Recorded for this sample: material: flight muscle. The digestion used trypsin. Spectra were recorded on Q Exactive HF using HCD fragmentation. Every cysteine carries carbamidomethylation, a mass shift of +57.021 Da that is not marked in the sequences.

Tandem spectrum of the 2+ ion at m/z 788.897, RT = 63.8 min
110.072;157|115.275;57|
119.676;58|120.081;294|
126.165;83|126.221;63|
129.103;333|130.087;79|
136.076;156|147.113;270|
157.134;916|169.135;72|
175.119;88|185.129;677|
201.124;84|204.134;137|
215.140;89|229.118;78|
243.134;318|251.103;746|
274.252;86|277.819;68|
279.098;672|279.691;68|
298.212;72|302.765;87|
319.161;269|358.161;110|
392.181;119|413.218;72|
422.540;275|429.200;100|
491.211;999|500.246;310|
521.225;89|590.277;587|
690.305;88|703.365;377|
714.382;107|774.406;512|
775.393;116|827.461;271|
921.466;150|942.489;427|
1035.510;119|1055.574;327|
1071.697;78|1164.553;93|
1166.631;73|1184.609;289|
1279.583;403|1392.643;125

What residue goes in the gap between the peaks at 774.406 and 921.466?
Subtraction gives 147.060, which matches the residue mass of phenylalanine (F) (147.068).

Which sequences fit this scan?
ALLDENFALVGDDGK
Conf.: almost certain, 99%
Alternative assignments: none close

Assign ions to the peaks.
| m/z | ion |
|---|---|
| 147.113 | y1 |
| 204.134 | y2 |
| 319.161 | y3 |
| 491.211 | y5 |
| 590.277 | y6 |
| 703.365 | y7 |
| 774.406 | y8 |
| 921.466 | y9 |
| 1035.510 | y10 |
| 1164.553 | y11 |
| 1279.583 | y12 |
| 185.129 | b2 |
| 298.212 | b3 |
| 129.103 | y1-H2O |
| 130.087 | y1-NH3 |
| 157.134 | a2 |
| 201.124 | int. LD-CO |
| 229.118 | int. LD |
| 358.161 | int. LDE |
| 120.081 | immonium F |
Looks chimeric with: DYLELDLTLSHEK (2+), giving b2 279.098, b3 392.181, y4 500.246, b4 521.225, y6 714.382, y7 827.461, y8 942.489, y9 1055.574, y10 1184.609